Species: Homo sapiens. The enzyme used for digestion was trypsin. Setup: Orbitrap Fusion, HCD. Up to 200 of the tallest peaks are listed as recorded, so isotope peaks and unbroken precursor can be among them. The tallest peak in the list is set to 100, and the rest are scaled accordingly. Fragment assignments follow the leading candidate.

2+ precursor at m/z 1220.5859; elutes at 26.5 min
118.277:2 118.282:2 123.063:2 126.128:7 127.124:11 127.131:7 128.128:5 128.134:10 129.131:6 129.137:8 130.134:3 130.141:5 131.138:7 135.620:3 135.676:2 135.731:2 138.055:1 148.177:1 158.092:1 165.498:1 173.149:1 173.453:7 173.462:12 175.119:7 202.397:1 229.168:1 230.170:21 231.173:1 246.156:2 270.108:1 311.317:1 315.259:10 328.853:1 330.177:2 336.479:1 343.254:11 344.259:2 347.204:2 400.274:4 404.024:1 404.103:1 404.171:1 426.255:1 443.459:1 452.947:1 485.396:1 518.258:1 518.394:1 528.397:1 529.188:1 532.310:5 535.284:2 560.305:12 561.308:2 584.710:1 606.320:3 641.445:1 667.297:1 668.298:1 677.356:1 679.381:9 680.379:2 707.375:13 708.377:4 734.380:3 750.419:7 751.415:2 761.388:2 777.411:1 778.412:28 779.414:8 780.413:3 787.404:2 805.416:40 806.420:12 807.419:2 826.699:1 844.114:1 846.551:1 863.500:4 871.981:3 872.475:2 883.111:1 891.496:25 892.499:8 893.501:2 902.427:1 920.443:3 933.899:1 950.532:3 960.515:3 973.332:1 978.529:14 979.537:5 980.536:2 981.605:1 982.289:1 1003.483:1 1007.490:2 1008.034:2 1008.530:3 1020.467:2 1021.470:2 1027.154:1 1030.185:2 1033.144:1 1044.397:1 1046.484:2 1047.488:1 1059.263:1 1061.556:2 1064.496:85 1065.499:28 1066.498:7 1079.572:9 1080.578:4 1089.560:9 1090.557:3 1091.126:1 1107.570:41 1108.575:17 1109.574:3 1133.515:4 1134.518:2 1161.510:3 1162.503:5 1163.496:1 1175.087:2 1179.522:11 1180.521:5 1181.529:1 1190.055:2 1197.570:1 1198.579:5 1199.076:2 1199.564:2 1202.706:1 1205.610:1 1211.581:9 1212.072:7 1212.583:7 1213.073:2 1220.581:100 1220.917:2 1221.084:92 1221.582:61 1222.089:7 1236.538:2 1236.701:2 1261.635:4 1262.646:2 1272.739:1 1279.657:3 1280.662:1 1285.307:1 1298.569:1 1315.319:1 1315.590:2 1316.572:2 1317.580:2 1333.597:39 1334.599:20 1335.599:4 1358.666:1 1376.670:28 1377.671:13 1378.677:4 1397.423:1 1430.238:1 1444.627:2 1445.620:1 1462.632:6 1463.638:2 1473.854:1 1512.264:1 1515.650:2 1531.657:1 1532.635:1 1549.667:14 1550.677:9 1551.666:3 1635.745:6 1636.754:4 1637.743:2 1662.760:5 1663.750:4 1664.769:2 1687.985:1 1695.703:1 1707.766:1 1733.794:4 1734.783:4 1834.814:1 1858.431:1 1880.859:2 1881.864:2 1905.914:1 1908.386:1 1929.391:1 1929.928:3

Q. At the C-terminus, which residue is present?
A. R, that is, arginine.

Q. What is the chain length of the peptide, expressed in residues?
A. It contains 23 residues.

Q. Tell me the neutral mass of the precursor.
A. 2439.157 Da, the result of (m/z minus 1.00728) times 2.

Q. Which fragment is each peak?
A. 175.12 is y1 +R; 246.16 is y2 +A; 347.20 is y3 +T; 535.28 is y5 +ST; 606.32 is y6 +A; 677.36 is y7 +A; 734.38 is y8 +G; 805.42 is y9 +A; 920.44 is y10 +D; 1064.50 is y12 +GS; 1179.52 is y13 +N(+0.98); 1236.54 is y14 +G; 1333.60 is y15 +P; 667.30 is y15++; 1462.63 is y16 +E; 1549.67 is y17 +S; 1662.76 is y18 +L; 1733.79 is y19 +A; 1880.86 is y20 +F; 343.25 is b1 +(+229.16)-I; 400.27 is b2 +G; 560.31 is b3 +C(+57.02); 707.38 is b4 +F; 778.41 is b5 +A; 891.50 is b6 +L; 978.53 is b7 +S; 1107.57 is b8 +E; 1261.64 is b10 +PG; 1376.67 is b11 +N(+0.98); 1635.75 is b14 +GSD; 158.09 is y1-NH3; 330.18 is y3-NH3; 518.26 is y5-NH3; 787.40 is y9-H2O; 902.43 is y10-H2O; 1046.48 is y12-H2O; 1161.51 is y13-H2O; 1162.50 is y13-NH3; 1315.59 is y15-H2O; 1316.57 is y15-NH3; 1444.63 is y16-H2O; 1531.66 is y17-H2O; 1532.64 is y17-NH3; 960.52 is b7-H2O; 1089.56 is b8-H2O; 1358.67 is b11-H2O; 315.26 is a1; 532.31 is a3; 679.38 is a4; 750.42 is a5; 863.50 is a6; 950.53 is a7; 1079.57 is a8; 1211.58 is precursor-H2O++; 1220.58 is precursor++; 270.11 is int. PGN(+0.98); 529.19 is int. PGN(+0.98)GSD; 230.17 is cleaved tag; 126.13 is reporter ion; 127.12 is reporter ion; 127.13 is reporter ion; 128.13 is reporter ion; 128.13 is reporter ion; 129.13 is reporter ion; 129.14 is reporter ion; 130.13 is reporter ion; 130.14 is reporter ion; 131.14 is reporter ion; 231.17 is cleaved tag isotope; 344.26 is b1 isotope; 561.31 is b3 isotope; 680.38 is a4 isotope; 708.38 is b4 isotope; 779.41 is b5 isotope; 780.41 is b5 2nd isotope; 806.42 is y9 isotope; 807.42 is y9 2nd isotope; 892.50 is b6 isotope; 893.50 is b6 2nd isotope; 979.54 is b7 isotope; 980.54 is b7 2nd isotope; 1047.49 is y12-H2O isotope; 1065.50 is y12 isotope; 1066.50 is y12 2nd isotope; 1080.58 is a8 isotope; 1090.56 is b8-H2O isotope; 1108.58 is b8 isotope; 1109.57 is b8 2nd isotope; 1180.52 is y13 isotope; 1181.53 is y13 2nd isotope; 1221.08 is precursor++ isotope; 1221.58 is precursor++ 2nd isotope; 1222.09 is precursor++ 3rd isotope; 1262.65 is b10 isotope; 1317.58 is y15-NH3 isotope; 1334.60 is y15 isotope; 1335.60 is y15 2nd isotope; 1377.67 is b11 isotope; 1378.68 is b11 2nd isotope; 1445.62 is y16-H2O isotope; 1463.64 is y16 isotope; 1550.68 is y17 isotope; 1636.75 is b14 isotope; 1663.75 is y18 isotope; 1734.78 is y19 isotope; 1881.86 is y20 isotope

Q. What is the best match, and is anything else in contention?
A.
1. (+229.16)-IGC(+57.02)FALSEPGN(+0.98)GSDAGAASTTAR (99%)

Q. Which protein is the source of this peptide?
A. Short-chain specific acyl-CoA dehydrogenase, mitochondrial (ACADS, P16219), residues 149 to 171.

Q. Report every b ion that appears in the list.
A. b1, b2, b3, b4, b5, b6, b7, b8, b10, b11 and b14.